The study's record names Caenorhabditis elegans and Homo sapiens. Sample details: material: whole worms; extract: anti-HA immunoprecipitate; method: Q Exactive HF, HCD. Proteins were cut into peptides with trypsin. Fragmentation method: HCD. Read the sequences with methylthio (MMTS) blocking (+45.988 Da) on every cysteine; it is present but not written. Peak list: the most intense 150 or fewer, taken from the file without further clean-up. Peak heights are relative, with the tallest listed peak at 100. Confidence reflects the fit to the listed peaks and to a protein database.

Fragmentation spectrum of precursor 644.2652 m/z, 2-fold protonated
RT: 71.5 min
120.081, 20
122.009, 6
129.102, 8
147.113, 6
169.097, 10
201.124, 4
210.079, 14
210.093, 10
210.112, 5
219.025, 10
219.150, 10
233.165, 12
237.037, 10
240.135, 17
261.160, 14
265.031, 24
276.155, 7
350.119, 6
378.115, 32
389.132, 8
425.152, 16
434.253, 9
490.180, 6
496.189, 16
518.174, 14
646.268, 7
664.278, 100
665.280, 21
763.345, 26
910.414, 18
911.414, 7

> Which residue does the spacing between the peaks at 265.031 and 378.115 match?
Gap: 113.084 | Match: leucine or isoleucine (L/I) | Residue mass: 113.084

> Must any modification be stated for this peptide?
No, there is none to report.

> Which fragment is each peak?
mz,ion
147.113,y1 +K
276.155,y2 +E
425.152,y3 +C
496.189,y4 +A
664.278,y6 +PA
763.345,y7 +V
910.414,y8 +F
265.031,b2 +CD
378.115,b3 +I
129.102,y1-H2O
646.268,y6-H2O
122.009,a1
237.037,a2
350.119,a3
169.097,int PA
233.165,int IF-CO
240.135,int PAA
261.160,int IF
389.132,int PAAC
518.174,int PAACE
120.081,Imm-F
665.280,y6 isotope
911.414,y8 isotope

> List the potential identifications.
{"CDIFVPAACEK": "99%"}